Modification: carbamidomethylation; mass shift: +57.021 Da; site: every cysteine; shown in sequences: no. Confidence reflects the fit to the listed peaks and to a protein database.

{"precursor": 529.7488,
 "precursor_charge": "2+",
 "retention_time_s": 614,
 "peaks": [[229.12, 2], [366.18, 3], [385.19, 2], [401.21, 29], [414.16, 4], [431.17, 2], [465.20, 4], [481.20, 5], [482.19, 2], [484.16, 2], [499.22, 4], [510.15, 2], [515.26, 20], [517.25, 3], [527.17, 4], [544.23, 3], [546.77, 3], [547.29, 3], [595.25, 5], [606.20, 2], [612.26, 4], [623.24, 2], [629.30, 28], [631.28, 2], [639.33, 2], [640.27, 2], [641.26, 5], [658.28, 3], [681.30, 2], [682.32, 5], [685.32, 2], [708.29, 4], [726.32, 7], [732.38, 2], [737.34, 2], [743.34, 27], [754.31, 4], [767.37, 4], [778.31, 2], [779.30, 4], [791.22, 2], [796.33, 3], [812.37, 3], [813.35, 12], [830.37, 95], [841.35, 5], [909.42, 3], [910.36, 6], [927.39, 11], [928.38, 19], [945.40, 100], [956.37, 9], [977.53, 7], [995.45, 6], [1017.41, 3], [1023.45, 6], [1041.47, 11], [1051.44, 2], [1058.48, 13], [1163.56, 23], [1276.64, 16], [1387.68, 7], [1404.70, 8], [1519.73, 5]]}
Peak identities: 945.40 y8; 830.37 y7; 401.21 y3; 629.30 y5; 743.34 y6; 515.26 y4; 928.38 y8-NH3; 1058.48 precursor; 813.35 y7-NH3; 927.39 y8-H2O; 726.32 y6-NH3; 544.23 b5; 812.37 y7-H2O; 658.28 b6; 229.12 b2; 640.27 b6-H2O
ID: IDSNNNPER (confident)
Elemental formula: C41H67N15O18
Intensity explained: 63%
Backbone bonds with an ion: 6 of 8
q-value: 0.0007
Observed mass: 1057.483 Da
Cleavage: one end was not made by the enzyme
Residues whose order the peaks leave open: P7-R9

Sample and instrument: The sample analysed here came from Mus musculus. The sample: extract: BONCAT-labelled protein enrichment (DBCO beads). The digesting enzyme was trypsin. These spectra were measured on timsTOF Pro.